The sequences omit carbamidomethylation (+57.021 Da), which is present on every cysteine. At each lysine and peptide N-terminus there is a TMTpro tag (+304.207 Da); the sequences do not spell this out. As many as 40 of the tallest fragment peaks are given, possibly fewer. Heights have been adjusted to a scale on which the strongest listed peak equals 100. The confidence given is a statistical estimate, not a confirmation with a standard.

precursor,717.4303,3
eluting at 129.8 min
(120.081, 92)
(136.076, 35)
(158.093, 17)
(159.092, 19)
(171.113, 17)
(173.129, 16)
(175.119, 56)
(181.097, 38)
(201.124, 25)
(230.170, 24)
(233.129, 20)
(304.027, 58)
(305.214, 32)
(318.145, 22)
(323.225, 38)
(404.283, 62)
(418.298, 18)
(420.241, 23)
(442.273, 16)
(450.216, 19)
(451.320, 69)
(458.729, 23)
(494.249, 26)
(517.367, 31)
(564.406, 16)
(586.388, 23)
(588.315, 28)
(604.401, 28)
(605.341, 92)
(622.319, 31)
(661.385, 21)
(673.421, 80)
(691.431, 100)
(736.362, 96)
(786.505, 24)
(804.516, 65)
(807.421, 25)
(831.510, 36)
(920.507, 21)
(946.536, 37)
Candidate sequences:
1. VLSSIISSLDLLPYGLR, probability 99%
Formula: C93[13C]7H169N21[15N]2O28; Theoretical neutral mass: 2149.2683 Da; Precursor mass error: +0.4 ppm; Explained intensity: 54%; Bond coverage: 9 of 16; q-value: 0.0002; Protein's organism: Rattus norvegicus; Residues whose order the peaks leave open: I6-L9, P13-L16
Labelled peaks:
  136.08 immonium Y
  158.09 y1-NH3
  171.11 int GL
  173.13 int LS-CO
  175.12 y1
  201.12 int LS
  305.21 cleaved tag
  318.15 int PYG
  404.28 b1
  517.37 b2
  586.39 b3-H2O
  588.32 y5-NH3
  604.40 b3
  605.34 y5
  673.42 b4-H2O
  691.43 b4
  786.51 b5-H2O
  804.52 b5
  831.51 y7
  946.54 y8

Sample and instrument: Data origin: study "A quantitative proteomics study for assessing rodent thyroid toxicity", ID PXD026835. The sample is from Rattus norvegicus. Sample conditions: strain: Wistar (RjHan:WI), male; material: liver; fraction: 1. The digestion used trypsin. The instrument was Q Exactive HF, and the fragmentation method was HCD.